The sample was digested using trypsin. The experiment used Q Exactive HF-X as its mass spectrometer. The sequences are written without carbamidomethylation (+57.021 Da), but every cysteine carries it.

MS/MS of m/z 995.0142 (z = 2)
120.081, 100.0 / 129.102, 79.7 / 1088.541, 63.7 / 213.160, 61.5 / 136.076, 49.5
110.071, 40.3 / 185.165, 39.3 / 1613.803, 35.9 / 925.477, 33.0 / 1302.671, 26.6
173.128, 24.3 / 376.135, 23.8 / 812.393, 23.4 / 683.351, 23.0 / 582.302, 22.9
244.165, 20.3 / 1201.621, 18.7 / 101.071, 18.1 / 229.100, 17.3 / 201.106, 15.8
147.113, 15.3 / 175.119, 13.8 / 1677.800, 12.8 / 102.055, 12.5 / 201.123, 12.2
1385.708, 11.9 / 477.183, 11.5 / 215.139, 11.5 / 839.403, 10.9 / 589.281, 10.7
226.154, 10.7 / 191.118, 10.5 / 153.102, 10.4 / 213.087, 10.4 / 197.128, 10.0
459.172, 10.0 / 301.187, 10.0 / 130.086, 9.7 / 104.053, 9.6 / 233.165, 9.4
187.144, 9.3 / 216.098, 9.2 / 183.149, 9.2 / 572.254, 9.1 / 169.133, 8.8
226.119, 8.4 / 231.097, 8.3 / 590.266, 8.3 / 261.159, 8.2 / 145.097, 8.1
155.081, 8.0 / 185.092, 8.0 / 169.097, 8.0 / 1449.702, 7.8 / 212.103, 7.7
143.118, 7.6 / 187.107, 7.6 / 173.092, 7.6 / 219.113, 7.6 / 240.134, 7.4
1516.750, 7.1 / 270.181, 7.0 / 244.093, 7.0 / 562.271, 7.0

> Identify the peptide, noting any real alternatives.
VIVPMM[Oxidation]TLYLETPYFR - 95%

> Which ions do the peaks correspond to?
175.12 y1, 582.30 y4, 683.35 y5, 812.39 y6, 925.48 y7, 1088.54 y8, 1201.62 y9, 1302.67 y10, 1449.70 y11, 1677.80 y13, 839.40 y13++, 213.16 b2, 1385.71 y11-CH4SO, 1516.75 y12-CH4SO, 1613.80 y13-CH4SO, 185.17 a2, 169.13 internal VP-CO, 187.14 internal TL-CO, 197.13 internal VP, 201.11 internal PM-CO, 213.09 internal ET-H2O, 215.14 internal TL, 229.10 internal PM, 231.10 internal ET, 376.14 internal PMM[Oxidation], 477.18 internal PMM[Oxidation]T, 590.27 internal PMM[Oxidation]TL, 102.06 imm. E, 104.05 imm. M, 120.08 imm. F, 136.08 imm. Y

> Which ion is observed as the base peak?
Ion imm. F is the peak at m/z 120.081: the immonium ion of phenylalanine.

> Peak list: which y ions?
y1, y4, y5, y6, y7, y8, y9, y10, y11 and y13.

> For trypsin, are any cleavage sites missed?
Missed sites: 0.